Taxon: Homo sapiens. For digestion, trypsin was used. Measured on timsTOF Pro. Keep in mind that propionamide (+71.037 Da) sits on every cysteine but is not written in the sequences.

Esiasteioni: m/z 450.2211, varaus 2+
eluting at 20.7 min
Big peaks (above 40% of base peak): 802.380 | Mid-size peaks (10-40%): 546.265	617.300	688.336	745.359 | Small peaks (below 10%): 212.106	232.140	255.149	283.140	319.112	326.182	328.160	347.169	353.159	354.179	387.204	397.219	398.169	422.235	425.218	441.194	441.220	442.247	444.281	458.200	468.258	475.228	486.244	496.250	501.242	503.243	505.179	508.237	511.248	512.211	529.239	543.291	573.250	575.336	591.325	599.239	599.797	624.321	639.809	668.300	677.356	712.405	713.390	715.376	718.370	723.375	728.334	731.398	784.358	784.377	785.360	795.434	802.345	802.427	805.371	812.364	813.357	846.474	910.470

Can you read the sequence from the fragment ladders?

The precursor is at m/z 450.2211, its charge is 2+, and its neutral mass is 898.428 Da.

y ions: C-terminus first, starting mass water plus a proton (19.018):
y2 232.140: +213.122 = a gap (could be G + R, or N + V, in either order)
y3 347.169: +115.029 = D
y4 475.228: +128.059 = Q
y5 546.265: +71.037 = A
y6 617.300: +71.035 = A
y7 688.336: +71.036 = A
y8 745.359: +57.023 = G
y9 802.380: +57.021 = G
MH+ minus the last y ion: 97.05 = P

With a proton (1.007) as the starting point, the b ladder from the N-terminus reads:
b? 212.106: +211.099 = a gap (could be N + P, in either order)
b? 283.140: +71.034 = A
b? 354.179: +71.039 = A
b? 425.218: +71.039 = A
b? 668.300: +243.082 = a gap (could be D + Q, or E + N, or G + W, in either order)
Remainder from the last b ion to MH+ minus water: 213.12 = a gap (could be G + R, or N + V, in either order)

Putting the steps together: PGGAAAQD<gap 213.122>. This is not a full sequence.

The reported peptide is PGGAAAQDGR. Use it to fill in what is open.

GR accounts for the 213.122 gap (calc. 213.123).
Whole peptide: calculated 898.426 Da, measured 898.428.

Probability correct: 99%
Explained peaks: 232.140 is y2 | 347.169 is y3 | 475.228 is y4 | 546.265 is y5 | 617.300 is y6 | 688.336 is y7 | 745.359 is y8 | 802.380 is y9 | 212.106 is b3 | 283.140 is b4 | 354.179 is b5 | 425.218 is b6 | 668.300 is b8 | 458.200 is y4-17 | 529.239 is y5-17 | 728.334 is y8-17 | 784.377 is y9-18 | 785.360 is y9-17 | 326.182 is a5 | 397.219 is a6 | 441.220 is parent-18^2